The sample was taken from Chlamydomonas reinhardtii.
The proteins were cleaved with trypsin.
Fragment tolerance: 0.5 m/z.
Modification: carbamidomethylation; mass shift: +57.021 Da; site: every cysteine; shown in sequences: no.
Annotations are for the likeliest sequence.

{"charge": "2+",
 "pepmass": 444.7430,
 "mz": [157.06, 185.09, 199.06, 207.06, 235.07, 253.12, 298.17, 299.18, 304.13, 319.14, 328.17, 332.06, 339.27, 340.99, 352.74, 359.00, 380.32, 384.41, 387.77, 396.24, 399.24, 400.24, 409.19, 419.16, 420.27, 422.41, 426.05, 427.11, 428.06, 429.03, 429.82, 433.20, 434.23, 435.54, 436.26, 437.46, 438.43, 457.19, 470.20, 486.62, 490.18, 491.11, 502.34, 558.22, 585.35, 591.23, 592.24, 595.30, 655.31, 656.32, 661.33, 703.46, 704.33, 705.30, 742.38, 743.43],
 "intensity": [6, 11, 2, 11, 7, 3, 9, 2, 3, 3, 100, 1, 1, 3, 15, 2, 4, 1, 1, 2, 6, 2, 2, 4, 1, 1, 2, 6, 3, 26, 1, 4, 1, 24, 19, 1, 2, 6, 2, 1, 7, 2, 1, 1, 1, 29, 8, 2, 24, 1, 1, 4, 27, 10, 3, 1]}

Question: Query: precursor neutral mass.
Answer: The calculation (m/z − 1.00728) × 2 returns 887.471 Da.

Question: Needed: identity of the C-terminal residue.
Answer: Residue: arginine (R).

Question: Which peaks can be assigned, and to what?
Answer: y2 = 304.13, y3 = 419.16, y4 = 490.18, y5 = 591.23, y6 = 704.33, y6++ = 352.74, b2 = 185.09, b3 = 298.17, b4 = 399.24, prec-H2O++ = 435.54, b4 M+1 = 400.24, y3 M+1 = 420.27, y4 M+1 = 491.11, y5 M+1 = 592.24, y6 M+1 = 705.30

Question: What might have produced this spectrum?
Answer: ALITADER
Confidence: 99%

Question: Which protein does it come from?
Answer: Epidermal growth factor receptor substrate 15 (CHLRE_06g304800v5, A0A2K3DR92), residues 376 to 383.

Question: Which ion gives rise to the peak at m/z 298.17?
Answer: You are looking at b3 at m/z 298.17, which corresponds to the first 3 residues (ALI), charge 1+.

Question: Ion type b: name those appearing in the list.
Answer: b2, b3 and b4.